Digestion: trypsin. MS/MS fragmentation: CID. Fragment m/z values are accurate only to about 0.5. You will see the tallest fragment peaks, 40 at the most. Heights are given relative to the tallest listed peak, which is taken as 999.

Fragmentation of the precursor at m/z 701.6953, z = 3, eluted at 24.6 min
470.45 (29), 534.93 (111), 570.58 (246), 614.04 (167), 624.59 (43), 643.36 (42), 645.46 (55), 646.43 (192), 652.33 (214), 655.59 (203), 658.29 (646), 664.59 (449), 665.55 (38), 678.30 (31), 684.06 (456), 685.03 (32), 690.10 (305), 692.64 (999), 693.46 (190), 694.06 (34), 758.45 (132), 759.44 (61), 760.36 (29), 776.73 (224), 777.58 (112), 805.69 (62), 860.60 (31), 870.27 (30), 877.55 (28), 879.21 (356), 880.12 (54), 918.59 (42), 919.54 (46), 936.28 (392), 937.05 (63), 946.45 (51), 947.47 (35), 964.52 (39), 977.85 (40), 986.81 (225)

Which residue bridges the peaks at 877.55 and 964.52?
The gap equals 86.97 and corresponds to serine (S), which has a residue mass of 87.03.

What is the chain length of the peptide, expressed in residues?
20 amino acid residues.

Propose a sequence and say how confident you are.
1. KPKAAQVSEEASTPQGFNTL (99%)

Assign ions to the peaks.
877.55 y8, 964.52 y9 +S, 534.93 b10^2+, 570.58 b11^2+ +A, 614.04 b12^2+ +S, 664.59 b13^2+ +T, 805.69 b16^2+ +PQG, 879.21 b17^2+ +F, 936.28 b18^2+ +N, 986.81 b19^2+ +T, 658.29 b19^3+, 758.45 y7-H2O, 946.45 y9-H2O, 655.59 b13-H2O^2+, 776.73 b15^2+ or y7

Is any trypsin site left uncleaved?
The peptide has 1, after K3.